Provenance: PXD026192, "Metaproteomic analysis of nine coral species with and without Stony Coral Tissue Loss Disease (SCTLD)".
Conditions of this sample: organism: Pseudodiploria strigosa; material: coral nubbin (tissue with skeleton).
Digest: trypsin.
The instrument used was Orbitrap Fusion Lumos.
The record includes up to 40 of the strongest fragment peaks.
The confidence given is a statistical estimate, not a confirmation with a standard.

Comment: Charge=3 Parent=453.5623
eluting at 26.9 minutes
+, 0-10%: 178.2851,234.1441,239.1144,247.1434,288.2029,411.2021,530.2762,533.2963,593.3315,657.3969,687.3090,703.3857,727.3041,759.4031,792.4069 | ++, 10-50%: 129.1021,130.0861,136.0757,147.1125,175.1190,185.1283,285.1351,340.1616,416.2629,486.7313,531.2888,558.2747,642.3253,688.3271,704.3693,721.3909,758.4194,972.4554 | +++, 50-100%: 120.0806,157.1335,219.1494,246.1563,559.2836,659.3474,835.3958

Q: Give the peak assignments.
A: 175.1190 [y1], 246.1563 [y2], 559.2836 [y5], 688.3271 [y6], 835.3958 [y7], 972.4554 [y8], 486.7313 [y8(2+)], 185.1283 [b2], 157.1335 [a2], 239.1144 [internal-TH], 285.1351 [internal-HF], 340.1616 [internal-TTH], 411.2021 [internal-ATTH], 120.0806 [imm(F)]

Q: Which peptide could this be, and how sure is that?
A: LATTHFEPTDAR [99%]

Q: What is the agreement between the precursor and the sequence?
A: The mass error is +1.8 ppm, as the calculated m/z is 453.5615.